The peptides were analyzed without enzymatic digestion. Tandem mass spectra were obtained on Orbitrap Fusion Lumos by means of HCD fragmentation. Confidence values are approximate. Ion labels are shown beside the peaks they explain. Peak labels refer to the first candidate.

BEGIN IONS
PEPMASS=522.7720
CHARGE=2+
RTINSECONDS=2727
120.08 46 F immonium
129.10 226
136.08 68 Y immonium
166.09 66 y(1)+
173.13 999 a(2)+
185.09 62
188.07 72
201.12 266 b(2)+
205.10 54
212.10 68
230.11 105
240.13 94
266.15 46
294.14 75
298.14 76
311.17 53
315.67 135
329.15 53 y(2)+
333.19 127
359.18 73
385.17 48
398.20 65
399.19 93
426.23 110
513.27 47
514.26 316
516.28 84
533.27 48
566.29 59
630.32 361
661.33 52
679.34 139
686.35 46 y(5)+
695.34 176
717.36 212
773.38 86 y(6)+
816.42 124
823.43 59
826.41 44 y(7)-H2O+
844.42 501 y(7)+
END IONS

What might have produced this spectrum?
TVASKTQYF
Match probability: 99%
Other candidates: none found
Probable co-eluting peptide: QTVSPAEKW, 2+, precursor 523.27. Ions: y(1)+ 205.10 | b(2)+ 230.11 | y(2)+ 333.19 | b(5)+ 513.27 | y(4)+ 533.27 | y(5)+ 630.32 | y(6)+ 717.36 | y(7)+ 816.42